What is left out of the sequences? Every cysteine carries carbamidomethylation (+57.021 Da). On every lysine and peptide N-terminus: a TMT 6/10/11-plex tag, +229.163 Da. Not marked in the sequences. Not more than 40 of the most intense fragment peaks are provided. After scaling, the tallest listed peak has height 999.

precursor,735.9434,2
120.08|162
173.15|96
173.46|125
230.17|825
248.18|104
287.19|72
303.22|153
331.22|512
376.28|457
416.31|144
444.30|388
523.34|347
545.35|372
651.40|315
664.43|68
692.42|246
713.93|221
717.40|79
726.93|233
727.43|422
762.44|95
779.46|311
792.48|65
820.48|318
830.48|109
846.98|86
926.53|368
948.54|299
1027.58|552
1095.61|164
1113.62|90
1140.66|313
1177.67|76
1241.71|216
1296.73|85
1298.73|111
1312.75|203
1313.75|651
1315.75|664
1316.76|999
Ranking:
1. TITFQQFK 99%
Modifications: only the fixed ones
Molecular formula: C64[13C]8H113N13[15N]2O17
Calculated mass: 1469.8648 Da
Mass error: +5.1 ppm
From protein: Tubulin polymerization-promoting protein family member 2 (TPPP2, P59282)
Taxon: Homo sapiens
Neutral mass: 1469.872 Da
Fragment assignments: 376.28 is y1+, 523.34 is y2+, 651.40 is y3+, 779.46 is y4+, 926.53 is y5+, 1027.58 is y6+, 1140.66 is y7+, 331.22 is b1+, 444.30 is b2+, 545.35 is b3+, 692.42 is b4+, 820.48 is b5+, 948.54 is b6+, 1095.61 is b7+, 762.44 is y4-NH3+, 303.22 is a1+, 416.31 is a2+, 664.43 is a4+, 792.48 is a5+, 726.93 is parent-H2O++, 727.43 is parent-NH3++, 120.08 is F immonium, 230.17 is tag ion

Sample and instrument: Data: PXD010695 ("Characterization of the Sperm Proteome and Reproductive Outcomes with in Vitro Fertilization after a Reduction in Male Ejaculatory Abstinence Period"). Sample organism: Homo sapiens. Proteins were subjected to digestion with trypsin. Spectra were acquired by HCD fragmentation; the instrument was Orbitrap Fusion.